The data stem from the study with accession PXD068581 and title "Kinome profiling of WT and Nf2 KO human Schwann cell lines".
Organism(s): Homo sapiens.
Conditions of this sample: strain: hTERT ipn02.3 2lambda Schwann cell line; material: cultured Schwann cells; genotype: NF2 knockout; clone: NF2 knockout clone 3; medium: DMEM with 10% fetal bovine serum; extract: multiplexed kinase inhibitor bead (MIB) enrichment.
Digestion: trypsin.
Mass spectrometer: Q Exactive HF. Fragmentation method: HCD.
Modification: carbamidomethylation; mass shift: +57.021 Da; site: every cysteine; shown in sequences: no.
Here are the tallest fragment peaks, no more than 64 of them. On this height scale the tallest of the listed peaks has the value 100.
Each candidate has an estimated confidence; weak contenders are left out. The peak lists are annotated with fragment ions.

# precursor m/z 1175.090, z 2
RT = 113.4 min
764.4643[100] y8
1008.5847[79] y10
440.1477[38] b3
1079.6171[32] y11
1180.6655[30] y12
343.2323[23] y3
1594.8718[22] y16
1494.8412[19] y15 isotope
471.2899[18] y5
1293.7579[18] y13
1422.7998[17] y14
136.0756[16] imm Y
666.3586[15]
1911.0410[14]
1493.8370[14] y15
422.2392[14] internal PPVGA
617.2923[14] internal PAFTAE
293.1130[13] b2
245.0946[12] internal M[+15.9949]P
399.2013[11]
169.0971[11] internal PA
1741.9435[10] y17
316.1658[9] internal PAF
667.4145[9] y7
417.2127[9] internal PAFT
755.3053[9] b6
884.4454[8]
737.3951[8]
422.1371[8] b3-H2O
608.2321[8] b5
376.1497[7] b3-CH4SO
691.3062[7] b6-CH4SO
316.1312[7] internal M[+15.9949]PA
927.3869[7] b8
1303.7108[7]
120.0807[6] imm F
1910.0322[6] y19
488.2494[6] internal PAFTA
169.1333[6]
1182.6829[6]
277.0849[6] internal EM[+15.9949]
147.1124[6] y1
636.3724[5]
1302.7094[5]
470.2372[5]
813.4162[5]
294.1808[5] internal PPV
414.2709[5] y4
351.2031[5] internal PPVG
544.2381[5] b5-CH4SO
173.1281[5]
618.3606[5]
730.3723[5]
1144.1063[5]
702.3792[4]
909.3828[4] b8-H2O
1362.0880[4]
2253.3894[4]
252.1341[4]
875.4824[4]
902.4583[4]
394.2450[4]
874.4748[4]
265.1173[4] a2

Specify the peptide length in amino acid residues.
22 residues long.

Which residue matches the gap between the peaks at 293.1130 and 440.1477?
The gap comes to 147.0347. The residue that fits is methionine (M) with oxidation, residue mass 147.0354.

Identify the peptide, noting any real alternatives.
* YEM[+15.9949]PAFTAELTAPFPPVGAPVK [99%]

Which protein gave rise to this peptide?
Collagen alpha-1(VIII) chain (COL8A1, P27658), residues 613 to 634.

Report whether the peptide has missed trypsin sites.
Zero missed sites.

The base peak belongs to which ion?
The signal at m/z 764.4643 corresponds to y8, namely the last 8 residues (PPVGAPVK), charge 1+.

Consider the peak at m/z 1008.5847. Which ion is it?
At m/z 1008.5847: y10, corresponding to the last 10 residues (PFPPVGAPVK), charge 1+.